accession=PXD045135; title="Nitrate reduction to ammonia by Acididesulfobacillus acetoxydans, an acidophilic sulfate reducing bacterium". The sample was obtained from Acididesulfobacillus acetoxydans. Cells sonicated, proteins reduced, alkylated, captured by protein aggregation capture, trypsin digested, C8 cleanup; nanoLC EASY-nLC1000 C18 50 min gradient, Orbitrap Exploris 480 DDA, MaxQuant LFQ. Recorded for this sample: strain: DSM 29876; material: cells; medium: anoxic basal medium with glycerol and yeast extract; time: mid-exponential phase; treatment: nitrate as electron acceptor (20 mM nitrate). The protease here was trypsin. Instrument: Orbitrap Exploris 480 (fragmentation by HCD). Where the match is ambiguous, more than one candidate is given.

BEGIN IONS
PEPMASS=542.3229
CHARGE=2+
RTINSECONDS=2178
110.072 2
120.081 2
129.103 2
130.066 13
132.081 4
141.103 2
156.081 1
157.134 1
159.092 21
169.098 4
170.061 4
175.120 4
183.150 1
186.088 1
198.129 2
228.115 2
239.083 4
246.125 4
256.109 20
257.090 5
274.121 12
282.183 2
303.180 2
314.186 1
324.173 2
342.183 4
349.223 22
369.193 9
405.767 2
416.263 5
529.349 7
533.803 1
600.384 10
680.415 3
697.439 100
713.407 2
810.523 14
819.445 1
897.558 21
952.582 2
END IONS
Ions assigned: y1+ (175.12) | y2+ (303.18) | y3+ (416.26) | y4+ (529.35) | y5+ (600.38) | y6+ (697.44) | y6++ (349.22) | y7+ (810.52) | y7++ (405.77) | y8+ (897.56) | b2+ (274.12) | y6-NH3+ (680.42) | b2-H2O+ (256.11) | b3-H2O+ (369.19) | a2+ (246.13) | internal PA-CO (141.10) | internal PA (169.10) | internal LPA (282.18) | W immonium (159.09)
Sequence: WSLPALLQR - confident
PTMs: none | Molecular formula: C51H82N14O12 | Error: +7.0 ppm | Share of listed intensity explained: 82% | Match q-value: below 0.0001 | From protein: Acetolactate synthase (DEACI_2360, A0A8S0VX83) | Taxon: Acididesulfobacillus acetoxydans | Order not shown by the fragments: none